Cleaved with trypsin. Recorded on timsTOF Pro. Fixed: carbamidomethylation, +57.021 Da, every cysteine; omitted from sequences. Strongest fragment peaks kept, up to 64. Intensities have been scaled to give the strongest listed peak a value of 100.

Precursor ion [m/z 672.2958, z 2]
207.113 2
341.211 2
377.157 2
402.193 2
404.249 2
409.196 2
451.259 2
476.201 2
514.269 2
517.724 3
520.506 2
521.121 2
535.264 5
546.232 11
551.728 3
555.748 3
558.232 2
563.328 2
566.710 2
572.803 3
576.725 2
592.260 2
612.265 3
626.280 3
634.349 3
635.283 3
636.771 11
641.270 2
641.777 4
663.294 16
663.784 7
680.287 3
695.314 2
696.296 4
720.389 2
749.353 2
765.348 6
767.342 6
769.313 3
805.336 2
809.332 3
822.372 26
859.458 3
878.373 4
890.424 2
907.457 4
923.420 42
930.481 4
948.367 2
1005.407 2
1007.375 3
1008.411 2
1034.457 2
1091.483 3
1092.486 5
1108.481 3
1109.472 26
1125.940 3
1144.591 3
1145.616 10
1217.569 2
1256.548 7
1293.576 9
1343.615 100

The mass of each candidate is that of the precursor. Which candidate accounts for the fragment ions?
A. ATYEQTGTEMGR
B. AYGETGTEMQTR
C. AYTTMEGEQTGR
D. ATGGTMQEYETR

B, which is AYGETGTEMQTR. Ion matches (b and y): 1 for A, 8 for B, 2 for C and 1 for D.

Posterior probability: 0.99
Ion assignments: 207.113 -> a2; 517.724 -> y9-H2O++; 535.264 -> y4; 546.232 -> y10-H2O++; 636.771 -> y11++; 663.294 -> precursor-H2O++; 663.784 -> precursor-NH3++; 680.287 -> b7; 765.348 -> y6; 805.336 -> y7-NH3; 809.332 -> b8; 822.372 -> y7; 923.420 -> y8; 1034.457 -> y9-H2O; 1091.483 -> y10-H2O; 1109.472 -> y10